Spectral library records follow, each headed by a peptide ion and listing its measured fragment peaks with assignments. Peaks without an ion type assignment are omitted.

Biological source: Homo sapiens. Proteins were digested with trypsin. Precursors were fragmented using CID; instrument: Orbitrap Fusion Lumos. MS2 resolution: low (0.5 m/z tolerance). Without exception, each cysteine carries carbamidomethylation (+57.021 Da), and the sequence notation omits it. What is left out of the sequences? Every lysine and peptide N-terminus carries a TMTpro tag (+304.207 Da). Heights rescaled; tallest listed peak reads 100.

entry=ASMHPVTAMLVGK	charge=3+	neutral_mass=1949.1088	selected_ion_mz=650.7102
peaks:
451.4 [21] = y1+
452.5 [2] = y1+ isotope
464.3 [7] = b6++
508.5 [64] = y2+
514.9 [4] = b7++
541.5 [11] = b8-H2O++
550.4 [13] = b8++
607.6 [34] = y3+
610.4 [5] = y9++
615.9 [38] = b9++
644.8 [14] = precursor-H2O+++
672.5 [73] = b10++
722.0 [100] = b11++
731.5 [7] = b4+
750.5 [37] = b12++
851.6 [5] = y5+
852.5 [2] = y5+ isotope
1023.6 [3] = y7+
Reliability: 99%

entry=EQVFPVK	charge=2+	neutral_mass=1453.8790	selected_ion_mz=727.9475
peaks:
406.3 [5] = a1+
434.3 [22] = b1+
451.4 [52] = y1+
550.5 [3] = y2+
562.4 [24] = b2+
563.3 [3] = b2+ isotope
633.5 [10] = a3+
647.6 [100] = y3+
661.4 [58] = b3+
719.2 [46] = precursor-H2O++
794.6 [66] = y4+
808.5 [98] = b4+
893.6 [13] = y5+
1004.7 [45] = b6+
1021.7 [14] = y6+
1022.8 [3] = y6+ isotope
Reliability: 99%